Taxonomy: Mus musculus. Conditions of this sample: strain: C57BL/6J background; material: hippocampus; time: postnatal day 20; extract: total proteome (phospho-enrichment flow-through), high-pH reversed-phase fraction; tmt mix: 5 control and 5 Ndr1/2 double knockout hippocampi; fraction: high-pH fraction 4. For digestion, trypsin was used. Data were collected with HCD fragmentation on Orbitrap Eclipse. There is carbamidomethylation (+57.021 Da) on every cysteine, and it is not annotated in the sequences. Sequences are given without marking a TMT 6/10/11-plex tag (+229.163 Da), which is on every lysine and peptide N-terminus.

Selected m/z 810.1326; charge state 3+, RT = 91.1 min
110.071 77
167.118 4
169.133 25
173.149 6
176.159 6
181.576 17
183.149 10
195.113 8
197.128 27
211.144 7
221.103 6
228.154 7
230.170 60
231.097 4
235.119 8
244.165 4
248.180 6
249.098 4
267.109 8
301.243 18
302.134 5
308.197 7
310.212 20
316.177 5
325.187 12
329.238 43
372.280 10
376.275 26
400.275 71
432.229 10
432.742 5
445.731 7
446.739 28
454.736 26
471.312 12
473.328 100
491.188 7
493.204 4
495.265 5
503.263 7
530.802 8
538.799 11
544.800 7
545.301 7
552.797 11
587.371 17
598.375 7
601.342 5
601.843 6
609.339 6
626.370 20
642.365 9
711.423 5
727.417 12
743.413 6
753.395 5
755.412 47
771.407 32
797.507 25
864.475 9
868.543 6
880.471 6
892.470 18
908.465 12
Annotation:
110.071  imm. H
169.133  internal PV-CO
183.149  internal PL-CO
197.128  internal PV
211.144  internal PL
230.170  cleaved tag
231.097  internal TE
301.243  a1
302.134  internal TEA
310.212  internal PVL
325.187  internal PLN
329.238  b1
372.280  a2
376.275  y1
400.275  b2
445.731  b6-H2O++
454.736  b6++
473.328  y2
503.263  b7++
552.797  b8++
587.371  y3
598.375  a4
609.339  b9++
626.370  b4
727.417  a5
755.412  b5
797.507  y5
868.543  y6
880.471  a6
908.465  b6
Shortlist:
- VAPEEH(ox)PVLLTEAPLNPK: very weak, 30%
- VAPEEHP(ox)VLLTEAPLNPK: very weak, 25%
- VAP(ox)EEHPVLLTEAPLNPK: very weak, 15%
Precursor neutral mass: 2427.376 Da